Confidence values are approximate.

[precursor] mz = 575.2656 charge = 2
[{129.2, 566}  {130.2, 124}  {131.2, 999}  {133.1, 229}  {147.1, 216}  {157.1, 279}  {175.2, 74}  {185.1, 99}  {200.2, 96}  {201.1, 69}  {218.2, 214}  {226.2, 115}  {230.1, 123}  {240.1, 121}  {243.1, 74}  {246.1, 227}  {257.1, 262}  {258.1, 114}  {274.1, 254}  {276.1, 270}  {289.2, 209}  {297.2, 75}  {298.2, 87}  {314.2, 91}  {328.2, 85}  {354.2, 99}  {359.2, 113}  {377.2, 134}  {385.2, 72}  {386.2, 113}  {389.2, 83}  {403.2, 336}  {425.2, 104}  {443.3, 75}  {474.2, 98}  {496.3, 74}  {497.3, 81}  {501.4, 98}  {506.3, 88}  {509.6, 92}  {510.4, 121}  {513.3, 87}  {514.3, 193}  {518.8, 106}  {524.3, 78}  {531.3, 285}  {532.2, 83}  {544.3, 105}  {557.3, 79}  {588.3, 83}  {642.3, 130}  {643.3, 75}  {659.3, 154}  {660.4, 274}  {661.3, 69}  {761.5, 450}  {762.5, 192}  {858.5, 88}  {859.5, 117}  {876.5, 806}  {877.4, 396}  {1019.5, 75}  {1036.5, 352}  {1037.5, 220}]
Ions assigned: 147.1 = y1 +K | 218.2 = y2 +A | 289.2 = y3 +A | 403.2 = y4 +N | 531.3 = y5 +Q | 660.4 = y6 +E | 761.5 = y7 +T | 876.5 = y8 +D | 1036.5 = y9 +C[Carbamidomethyl] | 518.8 = y9²⁺ | 274.1 = b2 +LC[Carbamidomethyl] | 389.2 = b3 +D | 129.2 = y1-H2O | 200.2 = y2-H2O | 385.2 = y4-H2O | 386.2 = y4-NH3 | 514.3 = y5-NH3 | 642.3 = y6-H2O | 1019.5 = y9-NH3 | 246.1 = a2 | 532.2 = y5+i | 661.3 = y6+i | 762.5 = y7+i | 877.4 = y8+i | 1037.5 = y9+i
First choice: LC[Carbamidomethyl]DTEQNAAK
Estimated confidence: 0.99
Also possible: none close
Modified residues: carbamidomethylation on C2; Calculated monoisotopic mass: 1148.5132 Da; Mass error: +3.0 ppm; Share of listed intensity explained: 53%; Bonds covered: 9 of 9; Neutral mass: 1148.517 Da

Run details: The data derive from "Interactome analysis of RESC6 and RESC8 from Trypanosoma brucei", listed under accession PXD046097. Sampled organism(s): Trypanosoma brucei. The sample: strain: procyclic form 29-13; material: mitochondrial extract; extract: streptavidin pulldown of biotinylated proteins; genotype: RESC8-TurboID, RESC14 RNAi. Proteins were subjected to digestion with trypsin. Spectra were acquired by HCD fragmentation; the instrument was Orbitrap Fusion Lumos. MS2 resolution: low (0.5 m/z tolerance).